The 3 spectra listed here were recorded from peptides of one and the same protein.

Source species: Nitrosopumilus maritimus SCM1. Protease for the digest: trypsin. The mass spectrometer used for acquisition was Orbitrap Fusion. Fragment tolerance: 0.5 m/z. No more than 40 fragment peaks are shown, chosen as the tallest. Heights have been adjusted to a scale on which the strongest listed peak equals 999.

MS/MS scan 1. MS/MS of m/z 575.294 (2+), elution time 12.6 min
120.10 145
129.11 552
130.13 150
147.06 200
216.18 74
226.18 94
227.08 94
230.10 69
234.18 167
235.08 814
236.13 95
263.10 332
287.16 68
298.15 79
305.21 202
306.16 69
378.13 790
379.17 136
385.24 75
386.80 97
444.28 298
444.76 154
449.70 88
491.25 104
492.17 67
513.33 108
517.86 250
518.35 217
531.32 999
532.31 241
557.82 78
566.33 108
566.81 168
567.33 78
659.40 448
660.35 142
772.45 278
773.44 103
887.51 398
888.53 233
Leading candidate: DFDLKPEASK
How sure: 99%
Identified fragments: 120.10 = imm. F, 129.11 = y1-18, 147.06 = y1, 216.18 = y2-18, 234.18 = y2, 235.08 = a2, 263.10 = b2, 287.16 = y3-18, 305.21 = y3, 378.13 = b3, 379.17 = b3 M+1, 386.80 = y7^2+, 444.28 = y8^2+, 491.25 = b4, 513.33 = y5-18, 517.86 = y9^2+, 531.32 = y5, 532.31 = y5 M+1, 566.33 = prec-18^2+, 659.40 = y6, 660.35 = y6 M+1, 772.45 = y7, 773.44 = y7 M+1, 887.51 = y8, 888.53 = y8 M+1

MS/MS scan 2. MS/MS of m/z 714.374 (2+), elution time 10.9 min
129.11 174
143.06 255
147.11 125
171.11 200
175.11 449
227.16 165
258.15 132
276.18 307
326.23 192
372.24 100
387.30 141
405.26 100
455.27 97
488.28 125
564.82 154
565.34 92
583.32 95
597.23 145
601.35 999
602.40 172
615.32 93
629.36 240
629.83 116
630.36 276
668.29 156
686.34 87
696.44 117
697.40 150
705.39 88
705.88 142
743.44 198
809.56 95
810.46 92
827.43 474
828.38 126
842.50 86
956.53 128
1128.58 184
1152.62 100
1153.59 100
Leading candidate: GLEGDNKIPVEEK
How sure: 99%
Identified fragments: 129.11 = y1-18, 143.06 = a2, 147.11 = y1, 171.11 = b2, 258.15 = y2-18, 276.18 = y2, 405.26 = y3, 564.82 = y10^2+, 583.32 = y5-18, 601.35 = y5, 602.40 = y5 M+1, 629.36 = y11^2+, 686.34 = a7 or y12^2+, 696.44 = y6-18 or b7-18, 697.40 = y6-17 or b7-17, 705.39 = prec-18^2+, 827.43 = b8, 828.38 = b8 M+1, 842.50 = y7, 956.53 = y8, 1128.58 = y10, 1152.62 = b11

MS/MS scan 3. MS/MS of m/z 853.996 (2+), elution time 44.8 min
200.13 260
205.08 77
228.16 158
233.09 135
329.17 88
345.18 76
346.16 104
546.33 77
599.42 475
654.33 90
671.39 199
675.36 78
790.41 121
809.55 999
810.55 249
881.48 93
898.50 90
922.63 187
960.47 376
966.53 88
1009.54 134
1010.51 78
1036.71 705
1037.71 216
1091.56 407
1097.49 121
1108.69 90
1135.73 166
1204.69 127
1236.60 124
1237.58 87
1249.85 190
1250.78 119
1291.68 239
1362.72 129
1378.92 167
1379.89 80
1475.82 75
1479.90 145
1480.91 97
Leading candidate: NITENVNLPIPLLTR
How sure: 99%
Identified fragments: 200.13 = a2, 228.16 = b2, 329.17 = b3, 599.42 = y5, 654.33 = b6-17, 671.39 = b6, 809.55 = y7, 810.55 = y7 M+1, 881.48 = b8-17, 898.50 = b8, 922.63 = y8, 1036.71 = y9, 1037.71 = y9 M+1, 1091.56 = b10-17, 1108.69 = b10, 1135.73 = y10, 1249.85 = y11, 1250.78 = y11 M+1, 1378.92 = y12, 1379.89 = y12 M+1, 1479.90 = y13, 1480.91 = y13 M+1

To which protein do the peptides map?
DNA helicase (Nmar_0242, A9A310).

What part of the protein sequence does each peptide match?
DFDLKPEASK (179-188), NITENVNLPIPLLTR (468-482), GLEGDNKIPVEEK (642-654).

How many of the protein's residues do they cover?
They cover 5% of the protein, 38 of its 695 residues.